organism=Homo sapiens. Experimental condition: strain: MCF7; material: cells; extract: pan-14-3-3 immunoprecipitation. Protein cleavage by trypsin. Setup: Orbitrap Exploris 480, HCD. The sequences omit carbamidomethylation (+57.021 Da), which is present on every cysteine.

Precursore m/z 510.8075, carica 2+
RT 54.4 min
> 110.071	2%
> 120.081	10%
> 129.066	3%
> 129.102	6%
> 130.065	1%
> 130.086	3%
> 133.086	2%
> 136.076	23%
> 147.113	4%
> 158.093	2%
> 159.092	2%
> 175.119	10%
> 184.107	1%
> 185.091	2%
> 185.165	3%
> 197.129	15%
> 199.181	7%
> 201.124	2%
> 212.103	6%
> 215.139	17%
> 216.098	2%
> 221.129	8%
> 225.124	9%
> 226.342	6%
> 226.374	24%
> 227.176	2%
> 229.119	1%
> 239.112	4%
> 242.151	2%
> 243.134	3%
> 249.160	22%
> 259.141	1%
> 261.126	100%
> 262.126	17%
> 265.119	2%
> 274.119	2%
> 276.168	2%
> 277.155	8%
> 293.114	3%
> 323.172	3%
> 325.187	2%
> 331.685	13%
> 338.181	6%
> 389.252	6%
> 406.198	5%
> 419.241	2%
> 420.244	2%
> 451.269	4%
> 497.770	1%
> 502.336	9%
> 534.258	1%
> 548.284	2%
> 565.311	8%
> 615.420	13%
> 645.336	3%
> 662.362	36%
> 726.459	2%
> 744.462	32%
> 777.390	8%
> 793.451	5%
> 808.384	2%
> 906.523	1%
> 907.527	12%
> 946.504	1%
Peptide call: LYELIITR
Match confidence: near certain
Modifications: none | Elemental formula: C48H81N11O13 | Calculated monoisotopic mass: 1019.6015 Da | Error: -1.1 ppm | Cleavages seen: 7 of 7 | From protein: Calpain-1 catalytic subunit (CAPN1, P07384) | Protein positions: 655-662 | Observed mass: 1019.600 Da | Residues whose order the peaks leave open: none
Fragment assignments: 136.076 [immonium Y]; 158.093 [y1-NH3]; 175.119 [y1]; 249.160 [a2]; 259.141 [b2-H2O]; 276.168 [y2]; 277.155 [b2]; 389.252 [y3]; 406.198 [b3]; 502.336 [y4]; 615.420 [y5]; 726.459 [y6-H2O]; 744.462 [y6]; 907.527 [y7]